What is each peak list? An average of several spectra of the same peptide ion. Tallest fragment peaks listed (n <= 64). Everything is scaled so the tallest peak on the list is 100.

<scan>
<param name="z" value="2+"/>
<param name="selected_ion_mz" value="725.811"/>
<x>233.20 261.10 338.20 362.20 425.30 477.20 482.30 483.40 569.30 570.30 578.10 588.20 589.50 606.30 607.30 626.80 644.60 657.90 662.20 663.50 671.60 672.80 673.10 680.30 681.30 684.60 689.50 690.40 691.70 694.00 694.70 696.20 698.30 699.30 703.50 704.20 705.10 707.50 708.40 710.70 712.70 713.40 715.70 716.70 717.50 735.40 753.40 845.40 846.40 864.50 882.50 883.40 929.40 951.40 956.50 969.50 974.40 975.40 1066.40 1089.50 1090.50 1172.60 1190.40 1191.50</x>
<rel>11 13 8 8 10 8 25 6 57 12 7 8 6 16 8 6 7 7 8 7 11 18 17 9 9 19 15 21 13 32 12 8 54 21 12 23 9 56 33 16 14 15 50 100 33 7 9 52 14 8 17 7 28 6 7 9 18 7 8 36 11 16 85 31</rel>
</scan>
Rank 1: M[Oxidation]ITDEFESGSYR
Posterior probability: 0.99
Not ruled out: -
Modified residues: oxidation on M1; Chemical formula: C61H91N15O24S; Intensity explained: 57%; Bond coverage: 9 of 11; Protein match: General negative regulator of transcription subunit 3 (not3, O13870); Position in protein: 598-609; Species: Schizosaccharomyces pombe
Assignments: a2+ at 233.20, b2+ at 261.10, y2+ at 338.20, b3+ at 362.20, y3+ at 425.30, b4+ at 477.20, y4+ at 482.30, y4+ M+1 at 483.40, y5+ at 569.30, y5+ M+1 at 570.30, b5-H2O+ at 588.20, b5+ at 606.30, b5+ M+1 at 607.30, y6-H2O+ at 680.30, y6-NH3+ at 681.30, y6+ at 698.30, y6+ M+1 at 699.30, p-H2O++ at 716.70, b6-H2O+ at 735.40, b6+ at 753.40, y7+ at 845.40, y7+ M+1 at 846.40, b7+ at 882.50, b7+ M+1 at 883.40, b8-H2O+ at 951.40, y8-H2O+ at 956.50, b8+ at 969.50, y8+ at 974.40, y8+ M+1 at 975.40, y9+ at 1089.50, y9+ M+1 at 1090.50, y10+ at 1190.40, y10+ M+1 at 1191.50

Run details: Taxon: Schizosaccharomyces pombe. Peptide fragmentation: CID. Fragments were measured at unit resolution, so match them within 0.5 m/z.